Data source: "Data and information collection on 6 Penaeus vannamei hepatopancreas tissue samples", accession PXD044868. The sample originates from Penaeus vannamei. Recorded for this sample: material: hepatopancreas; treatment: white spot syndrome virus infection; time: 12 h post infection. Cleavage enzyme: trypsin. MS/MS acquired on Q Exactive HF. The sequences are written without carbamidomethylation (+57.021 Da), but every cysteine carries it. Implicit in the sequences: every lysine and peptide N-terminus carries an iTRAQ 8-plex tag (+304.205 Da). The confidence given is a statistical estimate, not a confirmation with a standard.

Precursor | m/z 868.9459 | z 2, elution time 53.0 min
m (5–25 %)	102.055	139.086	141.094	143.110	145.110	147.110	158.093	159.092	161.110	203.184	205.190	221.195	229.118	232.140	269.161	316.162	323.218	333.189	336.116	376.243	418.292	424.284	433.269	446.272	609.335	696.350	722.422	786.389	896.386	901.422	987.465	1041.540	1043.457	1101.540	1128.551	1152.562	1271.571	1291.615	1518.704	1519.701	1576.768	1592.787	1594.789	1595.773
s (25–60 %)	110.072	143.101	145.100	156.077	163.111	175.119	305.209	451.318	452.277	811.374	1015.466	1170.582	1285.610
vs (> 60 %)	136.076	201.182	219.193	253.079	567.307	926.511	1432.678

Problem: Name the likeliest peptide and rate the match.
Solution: FDEDGFLYITGR
How sure: secure

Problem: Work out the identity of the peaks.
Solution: 926.511 -> y8; 567.307 -> b2; 136.076 -> imm(Y); 1170.582 -> y10; 452.277 -> b1; 175.119 -> y1; 1285.610 -> y11; 811.374 -> b4; 1015.466 -> b6; 1128.551 -> b7; 446.272 -> y4; 333.189 -> y3; 1041.540 -> y9; 609.335 -> y5; 424.284 -> a1; 316.162 -> y3-NH3; 722.422 -> y6; 232.140 -> y2; 1152.562 -> y10-H2O; 158.093 -> y1-NH3; 1291.615 -> b8; 987.465 -> a6; 696.350 -> b3; 102.055 -> imm(E)

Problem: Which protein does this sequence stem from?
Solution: long-chain-fatty-acid--CoA ligase (C7M84_011868, A0A423T080), residues 738 to 749.

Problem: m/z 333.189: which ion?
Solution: At m/z 333.189: y3, corresponding to the last 3 residues (TGR), charge 1+.

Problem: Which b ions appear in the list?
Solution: b1, b2, b3, b4, b6, b7 and b8.